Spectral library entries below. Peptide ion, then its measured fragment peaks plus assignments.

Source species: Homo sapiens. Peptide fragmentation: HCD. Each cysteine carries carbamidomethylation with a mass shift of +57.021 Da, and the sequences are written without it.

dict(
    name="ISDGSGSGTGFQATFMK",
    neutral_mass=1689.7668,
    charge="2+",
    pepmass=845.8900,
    mz=[120.081,129.102,130.086,133.043,136.075,147.113,169.097,173.128,175.118,201.123,213.160,232.111,260.108,261.108,262.103,278.153,289.161,317.130,329.109,344.123,359.203,373.191,401.144,425.221,435.130,526.270,597.307,725.366,824.428,837.416,929.454,1030.500,1061.462,1062.466,1082.509,1087.525,1161.521,1174.556,1231.573,1375.629],
    intensity=[17,16,11,23,25,28,11,28,16,22,13,49,65,16,11,29,15,13,20,12,19,47,17,23,12,27,29,15,27,36,35,19,23,33,100,43,14,28,40,15],
    assignment=["imm F","y1-H2O+","y1-NH3+","","","y1+","","a2+","","b2+","","","","","","y2+","","","","","","","","y3+","","y4+","y5+","y6+","","","y8+","y9+","","","","y10+","","y11+","y12+","y14+"]
)
Match confidence: very high

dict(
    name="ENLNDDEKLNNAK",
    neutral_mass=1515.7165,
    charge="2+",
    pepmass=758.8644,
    mz=[129.102,130.086,147.113,175.119,200.139,218.149,226.082,226.119,228.134,244.092,245.076,274.187,332.192,339.166,357.175,361.876,380.344,389.573,446.233,446.259,474.145,536.252,551.240,559.315,561.284,580.775,600.777,658.816,687.411,714.336,750.352,800.376,1046.485,1071.492,1160.521,1188.517,1200.510,1271.581,1273.595,1299.572],
    intensity=[90,25,60,21,38,100,42,21,24,72,11,19,20,14,20,11,11,16,28,19,18,32,11,28,19,19,39,16,12,12,18,35,24,42,34,12,52,17,15,19],
    assignment=["y1-H2O+","y1-NH3+","y1+","","y2-H2O+","y2+","b2-H2O+","","internal NL","b2+","internal DE","","y3+","b3-H2O+","b3+","","","","y4+","","internal NDDE","b9++","","y5+","","y10++","","","y6+","","precursor-NH3++","","","b9+","","","","a11+","","b11+"]
)
Match confidence: very high